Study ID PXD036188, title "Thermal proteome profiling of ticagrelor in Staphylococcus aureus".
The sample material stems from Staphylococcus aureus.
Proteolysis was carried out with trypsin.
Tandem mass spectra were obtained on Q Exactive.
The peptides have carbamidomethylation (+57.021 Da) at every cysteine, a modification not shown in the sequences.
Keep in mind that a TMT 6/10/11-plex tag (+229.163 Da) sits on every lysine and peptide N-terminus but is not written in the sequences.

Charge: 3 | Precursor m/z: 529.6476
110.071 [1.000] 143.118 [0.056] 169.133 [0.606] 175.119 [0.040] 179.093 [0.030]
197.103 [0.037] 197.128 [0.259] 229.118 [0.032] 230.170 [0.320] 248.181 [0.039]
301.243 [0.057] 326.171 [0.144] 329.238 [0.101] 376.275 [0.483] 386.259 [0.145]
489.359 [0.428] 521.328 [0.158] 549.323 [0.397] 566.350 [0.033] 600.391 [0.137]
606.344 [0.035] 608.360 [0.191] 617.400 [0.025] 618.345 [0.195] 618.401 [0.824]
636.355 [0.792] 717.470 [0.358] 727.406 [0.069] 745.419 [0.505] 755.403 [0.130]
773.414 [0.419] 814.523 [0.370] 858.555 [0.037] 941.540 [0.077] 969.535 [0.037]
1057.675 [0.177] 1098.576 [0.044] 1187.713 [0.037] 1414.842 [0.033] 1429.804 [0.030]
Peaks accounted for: 376.28 = y1+; 489.36 = y2+; 618.40 = y3+; 717.47 = y4+; 814.52 = y5+; 329.24 = b1+; 386.26 = b2+; 549.32 = b3+; 636.36 = b4+; 773.41 = b5+; 969.54 = b7+; 1098.58 = b8+; 600.39 = y3-H2O+; 618.35 = b4-H2O+; 755.40 = b5-H2O+; 301.24 = a1+; 521.33 = a3+; 608.36 = a4+; 745.42 = a5+; 941.54 = a7+; 169.13 = internal PV-CO; 197.13 = internal PV; 229.12 = internal VE; 326.17 = internal PVE; 110.07 = Imm-H; 230.17 = intact tag
Suggested sequence: VGYSHPVEIK
Reliability: firm, 99%
Modified residues: only the fixed ones | Theoretical neutral mass: 1585.9234 Da | Share of listed intensity explained: 92% | Backbone bonds with an ion: 9 of 9 | From protein: Large ribosomal subunit protein uL6 (rplF, Q99S36) | Taxon: Staphylococcus aureus | Observed mass: 1585.921 Da | Cleavage: one end was not made by the enzyme